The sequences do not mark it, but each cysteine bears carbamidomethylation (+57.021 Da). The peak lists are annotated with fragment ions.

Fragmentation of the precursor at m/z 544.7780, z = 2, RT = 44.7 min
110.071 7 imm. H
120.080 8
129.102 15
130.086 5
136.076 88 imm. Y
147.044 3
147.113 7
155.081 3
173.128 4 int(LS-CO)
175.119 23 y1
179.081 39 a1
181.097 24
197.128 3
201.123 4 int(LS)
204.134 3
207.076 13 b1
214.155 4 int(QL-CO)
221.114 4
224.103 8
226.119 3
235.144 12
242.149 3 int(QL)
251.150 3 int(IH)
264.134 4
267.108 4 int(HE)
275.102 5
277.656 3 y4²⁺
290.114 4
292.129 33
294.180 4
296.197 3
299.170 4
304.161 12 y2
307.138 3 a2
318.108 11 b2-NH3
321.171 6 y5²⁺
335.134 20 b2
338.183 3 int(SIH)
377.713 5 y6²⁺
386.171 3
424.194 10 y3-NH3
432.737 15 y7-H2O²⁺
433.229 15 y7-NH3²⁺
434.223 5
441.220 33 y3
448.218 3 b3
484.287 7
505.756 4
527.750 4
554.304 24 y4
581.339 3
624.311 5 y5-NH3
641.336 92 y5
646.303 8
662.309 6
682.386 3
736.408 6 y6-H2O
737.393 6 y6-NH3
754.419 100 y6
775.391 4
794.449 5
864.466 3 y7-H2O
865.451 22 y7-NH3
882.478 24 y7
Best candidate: (+43.01)-YQLSIHER
Assignment confidence: 0.99
Modifications: carbamylation on the N-terminus | Molecular formula: C47H73N15O15 | Bonds covered: 7 of 7 | Source protein: Sodium/potassium-transporting ATPase subunit alpha-2 (ATP1A2, P50993) | Location: 486-493 | Measured neutral mass: 1087.541 Da

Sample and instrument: Material from Homo sapiens was analysed. Peptides were produced with trypsin as the protease. Which fragmentation method? HCD.